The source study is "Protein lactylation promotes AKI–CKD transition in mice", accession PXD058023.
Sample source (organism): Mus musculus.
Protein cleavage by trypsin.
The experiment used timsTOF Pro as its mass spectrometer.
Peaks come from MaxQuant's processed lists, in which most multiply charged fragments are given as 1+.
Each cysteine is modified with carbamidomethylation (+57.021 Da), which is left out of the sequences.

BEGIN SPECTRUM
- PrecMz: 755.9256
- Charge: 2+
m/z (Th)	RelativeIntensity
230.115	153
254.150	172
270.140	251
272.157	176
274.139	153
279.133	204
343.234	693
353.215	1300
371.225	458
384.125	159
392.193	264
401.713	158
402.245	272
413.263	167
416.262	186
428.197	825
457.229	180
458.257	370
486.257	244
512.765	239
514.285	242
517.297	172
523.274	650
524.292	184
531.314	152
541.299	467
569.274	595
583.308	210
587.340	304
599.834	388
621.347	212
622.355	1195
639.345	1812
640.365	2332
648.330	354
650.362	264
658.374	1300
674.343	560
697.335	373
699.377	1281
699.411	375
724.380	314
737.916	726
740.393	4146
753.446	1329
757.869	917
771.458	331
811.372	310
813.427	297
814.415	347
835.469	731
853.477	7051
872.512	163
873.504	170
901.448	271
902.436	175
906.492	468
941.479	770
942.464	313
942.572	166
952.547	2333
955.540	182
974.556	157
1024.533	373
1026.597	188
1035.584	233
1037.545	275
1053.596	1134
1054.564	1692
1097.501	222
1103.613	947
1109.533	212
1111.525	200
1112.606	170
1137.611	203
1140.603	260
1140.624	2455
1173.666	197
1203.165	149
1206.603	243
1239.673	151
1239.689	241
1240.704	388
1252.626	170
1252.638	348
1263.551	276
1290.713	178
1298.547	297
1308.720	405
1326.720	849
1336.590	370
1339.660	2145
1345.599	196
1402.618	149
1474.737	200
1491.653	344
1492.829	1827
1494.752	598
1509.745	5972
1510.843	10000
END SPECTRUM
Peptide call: LASVSTVLTSK[hydroxyisobutyryl]YR
Confidence in the match: 0.45
Other candidates: IASVSTVLTSK[hydroxyisobutyryl]YR (0.45)
I/L variants: identical fragment masses.
Ion assignments, taking the likeliest candidate: precursor (1510.843); y6 (853.477); y5 (740.393); y9 (1140.624); y7 (952.547); b7-H2O (640.365); y4 (639.345); b8-H2O (753.446); b4-H2O (353.215); b7 (658.374); y12++ (699.377); y8 (1053.596); y11 (1326.720); y6-H2O (835.469); a4 (343.234); b6-H2O (541.299); b4 (371.225); y11-H2O (1308.720); b5 (458.257); b8 (771.458); b11++ (587.340); y10 (1239.689); y8-H2O (1035.584); b11 (1173.666); b3 (272.157); b3-H2O (254.150); b9 (872.512); internal-SVS (274.139)